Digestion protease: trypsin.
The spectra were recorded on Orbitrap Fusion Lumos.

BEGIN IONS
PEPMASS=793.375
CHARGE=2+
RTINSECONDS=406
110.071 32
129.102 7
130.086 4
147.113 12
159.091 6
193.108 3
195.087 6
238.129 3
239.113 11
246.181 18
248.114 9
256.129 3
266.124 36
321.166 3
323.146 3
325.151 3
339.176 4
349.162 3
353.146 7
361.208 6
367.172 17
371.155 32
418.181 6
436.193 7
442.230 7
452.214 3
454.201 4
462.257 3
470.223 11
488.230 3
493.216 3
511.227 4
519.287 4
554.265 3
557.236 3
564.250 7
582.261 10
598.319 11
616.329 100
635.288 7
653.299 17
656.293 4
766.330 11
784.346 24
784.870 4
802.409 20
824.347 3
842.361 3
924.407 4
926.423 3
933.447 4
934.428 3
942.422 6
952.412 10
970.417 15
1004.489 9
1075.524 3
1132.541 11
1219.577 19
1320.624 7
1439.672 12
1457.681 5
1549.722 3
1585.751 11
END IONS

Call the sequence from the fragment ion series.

The precursor at m/z 793.375 with charge 2+ has a neutral mass of 1584.735 Da.

y ions: C-terminus first, starting mass water plus a proton (19.018):
y1 147.113: +128.095 = K
y2 246.181: +99.068 = V
y3 361.208: +115.027 = D
y4 462.257: +101.049 = T
y6 616.329: +154.072 = a gap (could be G + P, in either order)
y7 802.409: +186.080 = W
y8 933.447: +131.038 = M
y9 1004.489: +71.042 = A
y10 1075.524: +71.035 = A
y11 1132.541: +57.017 = G
y12 1219.577: +87.036 = S
y13 1320.624: +101.047 = T
y14 1457.681: +137.057 = H
Mass difference, last y ion to MH+: 128.06 = a gap (could be Q, or A + G, in either order)

The b series goes from the N-terminus, and its starting value is a proton (1.007):
b ion 266.124: +265.117 = a gap (could be H + Q, in either order)
b ion 367.172: +101.048 = T
b ion 454.201: +87.029 = S
b ion 511.227: +57.026 = G
b ion 582.261: +71.034 = A
b ion 653.299: +71.038 = A
b ion 784.346: +131.047 = M
b ion 970.417: +186.071 = W

The steps fix <128.06>HTSGAAMW<154.072>TDVK, where a mass stands for residues that they leave open.

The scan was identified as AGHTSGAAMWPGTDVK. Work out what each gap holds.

128.06 Da is AG, whose residues add up to 128.059.
154.072 Da is PG, whose residues add up to 154.074.
Total: 1584.735 Da calculated, 1584.735 Da from the precursor.

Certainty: 0.99
Identified fragments:
- y1, 147.113
- y2, 246.181
- y3, 361.208
- y4, 462.257
- y6, 616.329
- y7, 802.409
- y8, 933.447
- y9, 1004.489
- y10, 1075.524
- y11, 1132.541
- y12, 1219.577
- y13, 1320.624
- y14, 1457.681
- b3, 266.124
- b4, 367.172
- b5, 454.201
- b6, 511.227
- b7, 582.261
- b8, 653.299
- b9, 784.346
- b10, 970.417
- y1-18, 129.102
- y1-17, 130.086
- y6-18, 598.319
- y14-18, 1439.672
- b3-18, 248.114
- b4-18, 349.162
- b5-18, 436.193
- b6-18, 493.216
- b7-18, 564.250
- b8-18, 635.288
- b9-18, 766.330
- b10-18, 952.412
- a3, 238.129
- a4, 339.176
- a7, 554.265
- a10, 942.422
- precursor, 1585.751
- internal GH, 195.087
- internal HT, 239.113
- internal PGT, 256.129
- internal PGTD, 371.155
- internal PGTDV, 470.223
- immonium H, 110.071
- immonium W, 159.091